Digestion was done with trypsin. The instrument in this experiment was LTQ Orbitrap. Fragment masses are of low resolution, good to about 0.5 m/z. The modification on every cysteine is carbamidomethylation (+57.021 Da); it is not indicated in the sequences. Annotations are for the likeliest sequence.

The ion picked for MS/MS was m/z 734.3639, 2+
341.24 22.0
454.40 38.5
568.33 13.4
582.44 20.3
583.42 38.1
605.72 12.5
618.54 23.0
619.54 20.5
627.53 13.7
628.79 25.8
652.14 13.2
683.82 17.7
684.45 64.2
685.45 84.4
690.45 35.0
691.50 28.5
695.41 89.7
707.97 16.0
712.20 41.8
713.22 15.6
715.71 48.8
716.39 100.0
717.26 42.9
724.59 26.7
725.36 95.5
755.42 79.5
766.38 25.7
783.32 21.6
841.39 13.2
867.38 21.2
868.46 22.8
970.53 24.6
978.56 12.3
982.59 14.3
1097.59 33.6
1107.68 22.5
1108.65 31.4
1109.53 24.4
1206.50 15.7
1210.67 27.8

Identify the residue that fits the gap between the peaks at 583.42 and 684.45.
The distance between the peaks is 101.03, which fits the residue mass of threonine (T), 101.05.

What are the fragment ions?
y2 +CR[Label:13C(6)] = 341.24 | y3 +L = 454.40 | y4 +E = 583.42 | y5 +T = 684.45 | y6 +A = 755.42 | y8 +NL = 982.59 | y9 +D = 1097.59 | y10 +I = 1210.67 | b5-H2O = 582.44 | b6-H2O = 695.41 | b7-H2O = 766.38 | y7 or b8-NH3 = 868.46 | parent-H2O(2+) = 725.36

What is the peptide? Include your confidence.
EQIDNLATELCR[Label:13C(6)] [very high]

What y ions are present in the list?
y2, y3, y4, y5, y6, y8, y9 and y10.

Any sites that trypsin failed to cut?
The peptide contains none.

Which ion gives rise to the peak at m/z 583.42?
That's y4 at m/z 583.42, in other words the last 4 residues (ELCR), charge 1+.

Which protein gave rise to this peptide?
SNARE-associated protein Snapin (Snapin, Q9Z266), residues 56 to 67.